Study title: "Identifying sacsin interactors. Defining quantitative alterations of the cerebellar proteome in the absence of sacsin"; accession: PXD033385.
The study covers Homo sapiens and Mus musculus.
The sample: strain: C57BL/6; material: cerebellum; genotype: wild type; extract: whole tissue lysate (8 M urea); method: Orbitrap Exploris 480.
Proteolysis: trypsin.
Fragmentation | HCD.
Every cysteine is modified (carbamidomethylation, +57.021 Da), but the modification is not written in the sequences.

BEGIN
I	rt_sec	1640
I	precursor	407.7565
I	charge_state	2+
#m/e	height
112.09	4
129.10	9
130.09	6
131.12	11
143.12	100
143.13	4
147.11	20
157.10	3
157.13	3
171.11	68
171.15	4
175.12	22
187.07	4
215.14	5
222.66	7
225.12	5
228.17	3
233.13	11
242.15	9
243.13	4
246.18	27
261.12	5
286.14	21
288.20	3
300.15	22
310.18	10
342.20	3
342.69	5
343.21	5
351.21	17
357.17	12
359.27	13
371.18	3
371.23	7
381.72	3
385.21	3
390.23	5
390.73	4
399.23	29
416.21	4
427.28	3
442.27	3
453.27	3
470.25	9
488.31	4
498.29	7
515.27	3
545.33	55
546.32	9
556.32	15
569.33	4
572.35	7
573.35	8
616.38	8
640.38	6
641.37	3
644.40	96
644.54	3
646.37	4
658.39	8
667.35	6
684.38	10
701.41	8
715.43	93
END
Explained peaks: y1 147.11, y2 246.18, y3 359.27, y4 488.31, y5 545.33, y6 644.40, y7 715.43, b2 171.11, b6 569.33, y1-H2O 129.10, y1-NH3 130.09, y2-H2O 228.17, a2 143.12, int VG 157.10, int GE 187.07, int EI-CO 215.14, int EI-H2O 225.12, int EI 243.13, int VGE 286.14, int GEI 300.15, int AVGE 357.17
Putative IDs:
1. VAVGEIVK (high)
PTMs: none | Molecular formula: C37H67N9O11 | Calculated monoisotopic mass: 813.4960 Da | Precursor error: +3.0 ppm | Intensity explained: 65% | Backbone bonds with an ion: 7 of 7 | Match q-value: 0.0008 | Precursor neutral mass: 813.498 Da | Order taken from the database: none